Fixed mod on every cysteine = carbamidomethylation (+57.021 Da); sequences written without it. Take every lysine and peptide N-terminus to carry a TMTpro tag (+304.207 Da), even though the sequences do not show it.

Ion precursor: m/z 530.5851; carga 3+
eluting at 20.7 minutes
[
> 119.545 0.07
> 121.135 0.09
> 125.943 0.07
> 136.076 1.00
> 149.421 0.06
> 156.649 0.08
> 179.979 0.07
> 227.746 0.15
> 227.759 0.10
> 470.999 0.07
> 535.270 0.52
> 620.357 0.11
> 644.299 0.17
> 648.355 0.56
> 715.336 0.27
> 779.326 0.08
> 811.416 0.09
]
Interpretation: DDLYAEQM(ox)ER - very likely
Elemental formula: C60[13C]7H105N15[15N]2O25S | Mass error: -1.8 ppm | Bonds covered: 3 of 9 | Protein match: FACT complex subunit SPT16 (SUPT16H, Q9Y5B9) | Residues: 761-770 | Species: Homo sapiens | Measured neutral mass: 1588.733 Da | Residues the ladder does not order: D1-D2, A5-R10
What each peak is:
136.08: imm. Y
535.27: b2
620.36: a3
644.30: y5-CH4SO
648.36: b3
715.34: y6-CH4SO
779.33: y6
811.42: b4

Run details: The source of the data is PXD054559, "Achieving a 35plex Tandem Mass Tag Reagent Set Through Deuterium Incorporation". Biological source: Homo sapiens. Sample details: material: cells. The peptides come from proteins digested with trypsin. Ion dissociation was performed by HCD.